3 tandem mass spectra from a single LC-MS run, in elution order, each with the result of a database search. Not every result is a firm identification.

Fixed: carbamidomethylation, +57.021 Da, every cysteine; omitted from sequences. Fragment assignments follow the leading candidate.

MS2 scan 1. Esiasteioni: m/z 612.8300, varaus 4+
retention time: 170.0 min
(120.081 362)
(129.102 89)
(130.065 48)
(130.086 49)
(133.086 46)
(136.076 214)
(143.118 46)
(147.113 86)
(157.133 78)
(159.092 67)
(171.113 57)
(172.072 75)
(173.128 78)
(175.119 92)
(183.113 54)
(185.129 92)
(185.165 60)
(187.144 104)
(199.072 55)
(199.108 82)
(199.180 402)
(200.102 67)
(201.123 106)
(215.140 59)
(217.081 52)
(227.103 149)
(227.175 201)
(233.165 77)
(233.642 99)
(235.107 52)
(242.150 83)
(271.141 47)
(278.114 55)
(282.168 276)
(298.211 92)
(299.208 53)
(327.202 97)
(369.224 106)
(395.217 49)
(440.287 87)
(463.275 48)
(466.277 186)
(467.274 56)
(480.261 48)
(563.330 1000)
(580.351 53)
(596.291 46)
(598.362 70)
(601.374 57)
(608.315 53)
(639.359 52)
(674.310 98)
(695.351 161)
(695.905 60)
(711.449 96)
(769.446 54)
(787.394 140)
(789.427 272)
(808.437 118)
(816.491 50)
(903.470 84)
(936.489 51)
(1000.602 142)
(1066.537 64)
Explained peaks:
ion	m/z
y5	563.33
a2	199.18
y5^2+	282.17
y7	789.43
imm. Y	136.08
b2	227.18
y4	466.28
y13-H2O^2+	695.35
internal PE	227.10
internal IS	201.12
y3	369.22
y4^2+	233.64
internal LGGV	327.20
y1	175.12
internal AI	185.13
b5	440.29
y8	903.47
internal PE-CO	199.11
internal IS-CO	173.13
internal AI-CO	157.13
internal AQ	200.10
y9	1066.54
internal LG	171.11
internal SE-H2O	199.07
internal YN	278.11
internal IS-H2O	183.11
internal SE	217.08
y7^2+	395.22
internal AAQ	271.14
internal LG-CO	143.12
Best hit: ILGGVISAISEAAAQYNPEPPPPR picked at isotope +1, 90%
From protein: Calpain small subunit 1 (CAPNS1, P04632); Organism: Homo sapiens

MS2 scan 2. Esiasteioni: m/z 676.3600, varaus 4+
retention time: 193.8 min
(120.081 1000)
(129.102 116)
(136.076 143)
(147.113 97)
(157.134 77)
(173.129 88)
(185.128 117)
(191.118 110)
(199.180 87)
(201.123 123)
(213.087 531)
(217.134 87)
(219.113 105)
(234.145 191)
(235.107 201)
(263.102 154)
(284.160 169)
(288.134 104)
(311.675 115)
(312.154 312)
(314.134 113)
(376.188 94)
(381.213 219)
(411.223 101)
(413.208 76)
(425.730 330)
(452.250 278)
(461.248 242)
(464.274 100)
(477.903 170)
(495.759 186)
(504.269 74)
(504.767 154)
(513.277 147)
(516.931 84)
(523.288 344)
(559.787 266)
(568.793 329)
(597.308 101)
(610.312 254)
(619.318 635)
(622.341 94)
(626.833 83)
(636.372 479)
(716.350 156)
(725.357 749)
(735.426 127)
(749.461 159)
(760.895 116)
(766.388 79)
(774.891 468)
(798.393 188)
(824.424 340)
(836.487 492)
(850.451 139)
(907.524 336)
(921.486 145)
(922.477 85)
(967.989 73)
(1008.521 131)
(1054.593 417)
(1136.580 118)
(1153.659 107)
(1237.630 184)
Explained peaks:
ion	m/z
imm. F	120.08
b14^2+	725.36
b12^2+	619.32
internal PD	213.09
y8	836.49
y6	636.37
b15^2+	774.89
y10	1054.59
y5	523.29
b16^2+	824.42
y9	907.52
b8^2+	425.73
b11^2+	568.79
internal PDV	312.15
y4	452.25
b11-H2O^2+	559.79
b12-H2O^2+	610.31
b9^2+	461.25
y3	381.21
internal FS	235.11
y2	234.15
b10-H2O^2+	495.76
b12	1237.63
y7	749.46
b14-H2O^2+	716.35
b10^2+	504.77
b9	921.49
b8	850.45
b10	1008.52
b7	735.43
internal SI	201.12
b11	1136.58
internal AI	185.13
y1-H2O	129.10
b6^2+	311.68
internal TPD	314.13
internal FA-CO	191.12
y11	1153.66
internal FA	219.11
internal PDVV	411.22
b4	464.27
y1	147.11
b6	622.34
internal SI-CO	173.13
b15^3+	516.93
internal AI-CO	157.13
b19-H2O^2+	967.99
Best hit: RGIHSAIDASQTPDVVFASILAAFSK picked at isotope +1, 90%
From protein: Adenylate kinase 2, mitochondrial (AK2, P54819); Organism: Homo sapiens

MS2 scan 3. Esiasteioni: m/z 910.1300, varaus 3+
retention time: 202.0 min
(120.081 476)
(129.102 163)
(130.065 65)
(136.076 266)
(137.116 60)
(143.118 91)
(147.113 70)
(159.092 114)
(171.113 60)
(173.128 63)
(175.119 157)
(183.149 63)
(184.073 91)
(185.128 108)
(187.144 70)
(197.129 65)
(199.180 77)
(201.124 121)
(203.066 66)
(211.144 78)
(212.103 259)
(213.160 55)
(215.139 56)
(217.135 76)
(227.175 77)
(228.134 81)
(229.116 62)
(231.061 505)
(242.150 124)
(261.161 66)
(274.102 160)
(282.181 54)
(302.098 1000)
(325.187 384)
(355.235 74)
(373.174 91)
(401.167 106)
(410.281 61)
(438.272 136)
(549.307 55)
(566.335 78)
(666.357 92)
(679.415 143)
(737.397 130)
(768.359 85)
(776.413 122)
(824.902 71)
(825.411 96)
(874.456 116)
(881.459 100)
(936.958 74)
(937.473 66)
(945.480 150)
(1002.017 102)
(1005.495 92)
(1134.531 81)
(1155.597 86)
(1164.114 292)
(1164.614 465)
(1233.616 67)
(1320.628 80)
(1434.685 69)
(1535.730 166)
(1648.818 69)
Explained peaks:
ion	m/z
b3	302.10
b2	231.06
y20^2+ isotope	1164.61
internal PNL	325.19
y20^2+	1164.11
imm. Y	136.08
internal PN	212.10
y13	1535.73
a3	274.10
y1	175.12
y16^2+	945.48
internal PNLIQL	679.42
internal PNLI	438.27
y6	737.40
internal IQ	242.15
internal TV	201.12
y7	874.46
b4	401.17
y17^2+	1002.02
y15^2+	881.46
y8	1005.50
y5	666.36
internal AV-CO	143.12
a4	373.17
y20-NH3^2+	1155.60
y13^2+	768.36
internal NL	228.13
y9	1134.53
y11	1320.63
internal LI	227.18
internal LI-CO	199.18
y16-NH3^2+	936.96
internal LIQ	355.24
y14^2+	824.90
internal IT-CO	187.14
y14	1648.82
y12	1434.69
y10	1233.62
a2	203.07
internal VP	197.13
internal TV-CO	173.13
internal VE	229.12
internal AV	171.11
internal IT	215.14
Best hit: DDAVPNLIQLITNSVEMHAYTVQR picked at isotope +1, 80%; alternatively DDAVPN(deam)LIQLITNSVEMHAYTVQR, 10%
From protein: AP-1 complex subunit gamma-1 (AP1G1, O43747); Organism: Homo sapiens

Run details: The analysed material came from Homo sapiens. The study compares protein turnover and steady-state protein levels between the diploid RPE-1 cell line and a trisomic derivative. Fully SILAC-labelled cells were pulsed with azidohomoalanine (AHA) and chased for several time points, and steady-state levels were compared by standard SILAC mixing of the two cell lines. Conditions of this sample: material: cells. Digested with trypsin. MS2 fragmentation method: HCD.